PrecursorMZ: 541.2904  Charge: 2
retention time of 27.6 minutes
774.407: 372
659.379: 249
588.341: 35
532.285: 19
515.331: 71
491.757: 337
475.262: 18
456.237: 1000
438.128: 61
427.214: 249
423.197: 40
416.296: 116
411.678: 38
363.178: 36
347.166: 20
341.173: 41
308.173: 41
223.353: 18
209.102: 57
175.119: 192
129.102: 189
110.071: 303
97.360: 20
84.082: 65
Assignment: VAHDALKGDR
Match probability: 0.99
Mods: none; Elemental formula: C45H76N16O15; Precursor error: -1.3 ppm; Explained intensity: 77%; Observed mass: 1080.566 Da; Order not shown by the fragments: G8-D9
Annotated peaks: 84.082 (imm. K-NH3), 110.071 (imm. H), 175.119 (y1+), 209.102 (AH internal), 308.173 (b3+), 347.166 (y3+), 423.197 (b4+), 456.237 (y8++), 475.262 (y4+), 491.757 (y9++), 532.285 (p-H2O++), 588.341 (y5+), 659.379 (y6+), 774.407 (y7+)

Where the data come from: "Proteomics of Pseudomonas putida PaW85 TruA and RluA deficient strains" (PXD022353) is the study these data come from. Organism: Pseudomonas putida KT2440. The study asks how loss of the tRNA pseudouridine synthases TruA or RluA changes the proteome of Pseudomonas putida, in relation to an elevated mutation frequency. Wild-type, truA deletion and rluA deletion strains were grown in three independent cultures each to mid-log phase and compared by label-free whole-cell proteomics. Experimental condition: strain: PaW85 (KT2440 isogenic); material: whole cells; genotype: truA deletion; medium: M9 glucose + casamino acids; time: mid-log phase. Protein cleavage by trypsin. Tandem mass spectra were obtained on LTQ Orbitrap XL.